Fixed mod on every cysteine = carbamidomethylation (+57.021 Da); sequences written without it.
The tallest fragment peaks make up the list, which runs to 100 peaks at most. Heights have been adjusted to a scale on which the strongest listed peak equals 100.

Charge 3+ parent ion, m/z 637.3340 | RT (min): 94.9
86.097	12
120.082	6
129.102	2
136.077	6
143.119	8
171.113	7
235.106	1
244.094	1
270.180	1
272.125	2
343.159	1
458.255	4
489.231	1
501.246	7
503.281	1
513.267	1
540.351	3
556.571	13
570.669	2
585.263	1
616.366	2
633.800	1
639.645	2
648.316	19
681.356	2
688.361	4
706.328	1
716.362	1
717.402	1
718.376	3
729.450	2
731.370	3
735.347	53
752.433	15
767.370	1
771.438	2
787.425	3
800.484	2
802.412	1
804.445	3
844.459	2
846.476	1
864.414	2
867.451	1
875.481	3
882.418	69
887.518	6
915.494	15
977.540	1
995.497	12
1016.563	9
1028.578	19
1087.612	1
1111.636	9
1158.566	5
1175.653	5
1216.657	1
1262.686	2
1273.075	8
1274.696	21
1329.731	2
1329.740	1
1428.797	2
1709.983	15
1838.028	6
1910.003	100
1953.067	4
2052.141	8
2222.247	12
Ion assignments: immonium L/I = 86.097; immonium F = 120.082; immonium Y = 136.077; b8^2 = 458.255; y3 = 501.246; b5 = 540.351; y4 = 648.316; y5 = 735.347; b7 = 752.433; y6-H2O = 864.414; y6 = 882.418; b8 = 915.494; y7 = 995.497; b9 = 1028.578; y8 = 1158.566; b10 = 1175.653; b11 = 1262.686; p = 1910.003
Candidate sequences:
* IAKLNPDYLFSFYYR 0.50
* IAKLNPDYIFSFYYR 0.50
Mass alone cannot separate the I and L versions.
Neutral mass: 1908.980 Da

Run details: Organism of origin: Pseudomonas fluorescens. Experimental condition: material: cells; medium: BHI broth; time: 24 h growth; extract: whole-cell lysate, tryptic digest. The protease here was trypsin. The peptides were measured on TripleTOF 6600.